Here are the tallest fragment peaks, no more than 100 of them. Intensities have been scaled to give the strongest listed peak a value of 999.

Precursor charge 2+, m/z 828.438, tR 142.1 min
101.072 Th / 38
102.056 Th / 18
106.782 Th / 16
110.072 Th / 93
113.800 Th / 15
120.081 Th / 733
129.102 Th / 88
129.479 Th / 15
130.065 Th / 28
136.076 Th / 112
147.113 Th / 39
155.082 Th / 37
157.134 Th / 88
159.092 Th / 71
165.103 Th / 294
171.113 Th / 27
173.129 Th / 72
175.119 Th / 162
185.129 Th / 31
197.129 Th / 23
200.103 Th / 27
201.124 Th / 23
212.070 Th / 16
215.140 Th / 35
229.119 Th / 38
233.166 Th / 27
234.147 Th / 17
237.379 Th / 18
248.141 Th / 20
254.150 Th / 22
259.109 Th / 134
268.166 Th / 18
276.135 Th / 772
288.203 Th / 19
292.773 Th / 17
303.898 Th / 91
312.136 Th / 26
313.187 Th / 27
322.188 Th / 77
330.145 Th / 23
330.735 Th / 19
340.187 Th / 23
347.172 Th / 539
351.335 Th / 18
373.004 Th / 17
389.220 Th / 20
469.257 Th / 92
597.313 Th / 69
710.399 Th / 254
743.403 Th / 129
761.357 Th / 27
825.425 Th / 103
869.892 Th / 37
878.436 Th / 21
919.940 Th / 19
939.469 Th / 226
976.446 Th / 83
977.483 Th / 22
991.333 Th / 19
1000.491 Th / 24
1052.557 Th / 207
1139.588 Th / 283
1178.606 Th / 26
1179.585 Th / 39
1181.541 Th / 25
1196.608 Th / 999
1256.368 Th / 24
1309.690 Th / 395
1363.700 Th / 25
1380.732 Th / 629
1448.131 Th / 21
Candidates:
1. FQALGSLNDLQFFR (prob. 0.99)
PTMs: none | Theoretical neutral mass: 1654.8467 Da | Share of listed intensity explained: 79% | Bond coverage: 12 of 13 | Protein match: Zinc-alpha-2-glycoprotein (AZGP1, P25311) | Position in protein: 47-60 | Order not shown by the fragments: F1-Q2
Assignments:
| m/z | ion |
|---|---|
| 101.072 | imm(Q) |
| 120.081 | imm(F) |
| 157.134 | internal AL-CO |
| 171.113 | internal LG |
| 173.129 | internal SL-CO |
| 175.119 | y1 |
| 185.129 | internal AL |
| 200.103 | internal QA |
| 201.124 | internal SL |
| 229.119 | internal DL |
| 248.141 | a2 |
| 259.109 | b2-NH3 |
| 276.135 | b2 |
| 313.187 | internal QAL |
| 322.188 | y2 |
| 330.145 | b3-NH3 |
| 347.172 | b3 |
| 389.220 | internal LQF |
| 469.257 | y3 |
| 597.313 | y4 |
| 710.399 | y5 |
| 825.425 | y6 |
| 939.469 | y7 |
| 1052.557 | y8 |
| 1139.588 | y9 |
| 1178.606 | y10-H2O |
| 1179.585 | y10-NH3 |
| 1196.608 | y10 |
| 1309.690 | y11 |
| 1363.700 | y12-NH3 |
| 1380.732 | y12 |

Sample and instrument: The sample originates from Homo sapiens. Sample details: material: stimulated saliva; extract: LysC and trypsin digest; method: nano-LC C18 reversed phase, Q Exactive HF, top12 DDA HCD. Precursor fragmentation: HCD.